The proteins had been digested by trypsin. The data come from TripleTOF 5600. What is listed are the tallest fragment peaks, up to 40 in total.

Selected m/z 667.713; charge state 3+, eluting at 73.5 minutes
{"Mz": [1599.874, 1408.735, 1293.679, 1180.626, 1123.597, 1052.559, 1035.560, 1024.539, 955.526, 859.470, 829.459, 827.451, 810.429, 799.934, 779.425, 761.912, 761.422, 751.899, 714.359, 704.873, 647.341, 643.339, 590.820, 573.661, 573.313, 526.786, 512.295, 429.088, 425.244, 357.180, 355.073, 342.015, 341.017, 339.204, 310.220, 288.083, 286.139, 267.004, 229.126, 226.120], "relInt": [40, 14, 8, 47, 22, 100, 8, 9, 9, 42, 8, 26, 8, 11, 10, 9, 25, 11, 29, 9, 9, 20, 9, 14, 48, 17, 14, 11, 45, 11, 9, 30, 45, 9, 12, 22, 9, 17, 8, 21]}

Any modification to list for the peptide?
The answer is no.

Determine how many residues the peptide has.
Residue count: 19.

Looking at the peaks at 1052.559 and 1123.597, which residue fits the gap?
Subtraction gives 71.038, which matches the residue mass of alanine (A) (71.037).

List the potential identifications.
  LGIPVLDIGAPQLAMHSIR [99%]

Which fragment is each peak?
512.295 y4; 643.339 y5; 714.359 y6; 827.451 y7; 955.526 y8; 1052.559 y9; 526.786 y9++; 1123.597 y10; 1180.626 y11; 590.820 y11++; 1408.735 y13; 704.873 y13++; 761.422 y14++; 859.470 y16++; 810.429 y7-NH3; 1035.560 y9-NH3; 226.120 PQ internal; 286.139 DIG internal; 339.204 PQL internal; 357.180 DIGA internal

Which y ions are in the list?
y4, y5, y6, y7, y8, y9, y10, y11, y13, y14 and y16.